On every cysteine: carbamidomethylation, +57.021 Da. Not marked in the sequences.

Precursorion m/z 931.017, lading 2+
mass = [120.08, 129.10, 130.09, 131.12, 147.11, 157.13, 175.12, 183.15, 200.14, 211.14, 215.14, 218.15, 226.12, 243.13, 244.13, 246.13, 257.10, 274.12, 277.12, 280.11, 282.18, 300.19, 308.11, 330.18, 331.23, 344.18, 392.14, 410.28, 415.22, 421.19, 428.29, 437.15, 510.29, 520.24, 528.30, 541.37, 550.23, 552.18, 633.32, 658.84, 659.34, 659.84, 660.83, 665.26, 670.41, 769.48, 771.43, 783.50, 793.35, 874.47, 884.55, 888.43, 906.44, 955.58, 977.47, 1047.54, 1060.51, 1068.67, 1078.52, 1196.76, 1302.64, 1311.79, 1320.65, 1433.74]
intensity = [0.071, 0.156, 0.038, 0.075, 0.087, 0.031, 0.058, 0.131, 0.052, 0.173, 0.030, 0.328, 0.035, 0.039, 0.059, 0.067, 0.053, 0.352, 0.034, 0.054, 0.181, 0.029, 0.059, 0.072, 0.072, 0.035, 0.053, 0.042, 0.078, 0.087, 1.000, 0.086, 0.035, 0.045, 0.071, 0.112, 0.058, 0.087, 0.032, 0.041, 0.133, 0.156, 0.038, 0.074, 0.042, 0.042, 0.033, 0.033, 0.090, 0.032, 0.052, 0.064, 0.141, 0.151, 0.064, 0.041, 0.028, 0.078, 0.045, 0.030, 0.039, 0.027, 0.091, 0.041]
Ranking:
- ICFEDKIATLEIPLAK | secure
Mods: only the fixed ones
Calculated monoisotopic mass: 1860.0067 Da
Cleavages seen: 15 of 15
From protein: Titin (TTN, Q8WZ42)
Residues: 4619-4634
Precursor neutral mass: 1860.019 Da
Order not fixed by the main ion series: none
Interpreted peaks: 147.11: y(1), 218.15: y(2), 331.23: y(3), 428.29: y(4), 541.37: y(5), 670.41: y(6), 783.50: y(7), 955.58: y(9), 1068.67: y(10), 1196.76: y(11), 1311.79: y(12), 874.47: y(15)^2, 274.12: b(2), 421.19: b(3), 550.23: b(4), 665.26: b(5), 793.35: b(6), 906.44: b(7), 977.47: b(8), 1078.52: b(9), 1320.65: b(11), 660.83: b(11)^2, 1433.74: b(12), 129.10: y(1)-H2O, 130.09: y(1)-NH3, 200.14: y(2)-H2O, 410.28: y(4)-H2O, 888.43: b(7)-H2O, 1060.51: b(9)-H2O, 1302.64: b(11)-H2O, 246.13: a(2), 183.15: int IP-CO, 211.14: int IP, 215.14: int TL, 243.13: int LE, 244.13: int DK, 277.12: int FE, 280.11: int CF-CO, 282.18: int PLA, 308.11: int CF, 344.18: int TLE, 392.14: int FED, 415.22: int ATLE, 437.15: int CFE, 520.24: int FEDK, 552.18: int CFED, 120.08: imm(F)

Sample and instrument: The origin of the sample is Homo sapiens. Experimental condition: clinical group: histologically normal; time: fetal; material: heart; extract: basic reversed-phase peptide fractionation; method: basic reversed-phase fractionation, LTQ Orbitrap Elite; fraction: 21. Peptides were produced with trypsin as the protease. For these spectra the fragmentation method was HCD.